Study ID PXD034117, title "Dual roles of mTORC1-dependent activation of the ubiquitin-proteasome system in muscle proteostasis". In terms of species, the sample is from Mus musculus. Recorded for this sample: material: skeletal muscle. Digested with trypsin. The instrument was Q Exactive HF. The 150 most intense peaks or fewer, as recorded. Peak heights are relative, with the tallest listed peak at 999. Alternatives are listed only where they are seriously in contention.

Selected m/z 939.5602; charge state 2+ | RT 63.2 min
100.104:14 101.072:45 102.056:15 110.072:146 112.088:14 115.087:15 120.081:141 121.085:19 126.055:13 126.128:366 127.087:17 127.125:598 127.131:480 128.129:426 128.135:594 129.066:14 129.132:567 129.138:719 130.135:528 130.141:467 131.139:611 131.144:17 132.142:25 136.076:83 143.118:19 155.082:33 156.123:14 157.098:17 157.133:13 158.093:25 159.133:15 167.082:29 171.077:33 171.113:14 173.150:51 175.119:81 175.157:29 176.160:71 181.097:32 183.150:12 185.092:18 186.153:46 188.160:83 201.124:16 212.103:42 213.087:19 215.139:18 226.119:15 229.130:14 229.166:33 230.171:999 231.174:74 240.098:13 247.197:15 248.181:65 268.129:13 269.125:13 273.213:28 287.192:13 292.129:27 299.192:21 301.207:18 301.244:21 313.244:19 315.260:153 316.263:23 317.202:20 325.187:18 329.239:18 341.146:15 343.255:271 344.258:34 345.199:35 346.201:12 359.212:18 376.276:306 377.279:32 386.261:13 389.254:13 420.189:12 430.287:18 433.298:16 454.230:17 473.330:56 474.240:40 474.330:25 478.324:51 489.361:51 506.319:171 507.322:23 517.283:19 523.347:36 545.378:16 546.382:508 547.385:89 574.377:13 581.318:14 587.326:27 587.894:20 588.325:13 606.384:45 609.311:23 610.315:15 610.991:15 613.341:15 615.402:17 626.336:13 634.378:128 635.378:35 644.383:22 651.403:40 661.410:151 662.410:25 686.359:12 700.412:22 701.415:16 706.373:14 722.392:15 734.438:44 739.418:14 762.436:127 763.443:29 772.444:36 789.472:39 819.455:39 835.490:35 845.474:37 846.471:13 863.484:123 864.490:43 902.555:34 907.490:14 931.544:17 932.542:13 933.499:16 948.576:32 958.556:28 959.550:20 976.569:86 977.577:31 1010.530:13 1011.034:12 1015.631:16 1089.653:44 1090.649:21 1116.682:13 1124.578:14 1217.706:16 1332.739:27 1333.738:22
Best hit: (+229.16)-LYQQTLLQDGLK(+229.16) - 99%
Theoretical neutral mass: 1877.1028 Da
Precursor error: +1.6 ppm
Matched intensity: 81%
From protein: Kelch-like protein 40 (Klhl40, Q9D783)
Position in protein: 13-24
Protein's organism: Mus musculus
Peak identities:
376.276 → y1
489.361 → y2
546.382 → y3
661.410 → y4
789.472 → y5
902.555 → y6
1015.631 → y7
1116.682 → y8
343.255 → b1
506.319 → b2
634.378 → b3
762.436 → b4
863.484 → b5
976.569 → b6
1089.653 → b7
1217.706 → b8
1332.739 → b9
644.383 → y4-NH3
772.444 → y5-NH3
845.474 → b5-H2O
958.556 → b6-H2O
315.260 → a1
478.324 → a2
606.384 → a3
734.438 → a4
835.490 → a5
948.576 → a6
143.118 → internal-GL-CO
171.113 → internal-GL
215.139 → internal-TL
292.129 → internal-YQ
420.189 → internal-YQQ
101.072 → imm. Q
136.076 → imm. Y
230.171 → whole tag
126.128 → reporter
127.125 → reporter
127.131 → reporter
128.129 → reporter
128.135 → reporter
129.132 → reporter
129.138 → reporter
130.135 → reporter
130.141 → reporter
131.139 → reporter
131.144 → reporter
132.142 → reporter iso1
231.174 → whole tag iso1
316.263 → a1 iso1
344.258 → b1 iso1
377.279 → y1 iso1
507.322 → b2 iso1
547.385 → y3 iso1
635.378 → b3 iso1
662.410 → y4 iso1
763.443 → b4 iso1
846.471 → b5-H2O iso1
864.490 → b5 iso1
977.577 → b6 iso1
1090.649 → b7 iso1
1333.738 → b9 iso1